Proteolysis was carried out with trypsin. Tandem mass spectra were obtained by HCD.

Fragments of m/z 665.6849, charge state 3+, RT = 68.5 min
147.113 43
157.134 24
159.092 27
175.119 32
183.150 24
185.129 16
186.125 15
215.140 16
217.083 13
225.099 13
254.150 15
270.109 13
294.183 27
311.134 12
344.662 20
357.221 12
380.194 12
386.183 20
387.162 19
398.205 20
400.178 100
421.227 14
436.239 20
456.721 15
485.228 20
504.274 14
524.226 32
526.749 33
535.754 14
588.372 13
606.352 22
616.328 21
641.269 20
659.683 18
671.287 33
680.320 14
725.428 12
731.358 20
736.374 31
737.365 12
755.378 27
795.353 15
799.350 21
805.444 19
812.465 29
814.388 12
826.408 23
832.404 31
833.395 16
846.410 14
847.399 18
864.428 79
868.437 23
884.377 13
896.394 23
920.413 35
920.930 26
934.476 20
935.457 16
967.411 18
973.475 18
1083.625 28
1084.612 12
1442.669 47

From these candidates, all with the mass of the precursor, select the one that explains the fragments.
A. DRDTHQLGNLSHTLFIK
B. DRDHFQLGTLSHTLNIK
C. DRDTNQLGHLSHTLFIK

Option B.

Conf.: near certain, 99%
Ions assigned: 400.178 b6(2+); 147.113 y1; 671.287 b5; 526.749 b9-18(2+); 524.226 b4; 812.465 y7; 1083.625 y10; 868.437 b15(2+); 799.350 b6; 485.228 b8(2+); 387.162 b3; 659.683 prec-18(3+); 456.721 b7(2+); 535.754 b9(2+); 588.372 y5; 725.428 y6